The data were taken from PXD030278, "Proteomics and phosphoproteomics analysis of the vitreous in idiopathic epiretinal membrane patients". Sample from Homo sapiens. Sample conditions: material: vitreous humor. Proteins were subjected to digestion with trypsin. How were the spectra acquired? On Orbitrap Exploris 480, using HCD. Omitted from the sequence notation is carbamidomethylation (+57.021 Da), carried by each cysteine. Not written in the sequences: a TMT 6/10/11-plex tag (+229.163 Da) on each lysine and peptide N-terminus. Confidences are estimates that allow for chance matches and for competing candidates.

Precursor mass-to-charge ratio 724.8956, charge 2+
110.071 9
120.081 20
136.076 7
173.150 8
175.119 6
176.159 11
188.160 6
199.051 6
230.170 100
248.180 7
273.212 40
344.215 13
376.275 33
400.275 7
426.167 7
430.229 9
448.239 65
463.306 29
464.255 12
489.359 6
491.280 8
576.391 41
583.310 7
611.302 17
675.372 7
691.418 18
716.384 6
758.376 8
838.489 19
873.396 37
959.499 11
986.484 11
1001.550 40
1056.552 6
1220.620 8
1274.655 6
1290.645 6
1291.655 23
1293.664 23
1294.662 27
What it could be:
- W[Dioxidation]YFDLSK (90%)
Modifications: dioxidation on W1; Elemental formula: C64[13C]8H103N11[15N]2O18; Share of listed intensity explained: 64%; Bond coverage: 6 of 6; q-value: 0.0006; From protein: Amyloid beta precursor like protein 2 (APLP2, Q06481); Location: 326-332; Taxon: Homo sapiens; Residues whose order the peaks leave open: none
Peak identities: 120.081 [imm(F)]; 136.076 [imm(Y)]; 230.170 [intact tag]; 376.275 [y1]; 426.167 [internal YFD]; 448.239 [b1]; 463.306 [y2]; 576.391 [y3]; 583.310 [a2]; 611.302 [b2]; 691.418 [y4]; 716.384 [p-NH3 2+]; 758.376 [b3]; 838.489 [y5]; 873.396 [b4]; 986.484 [b5]; 1001.550 [y6]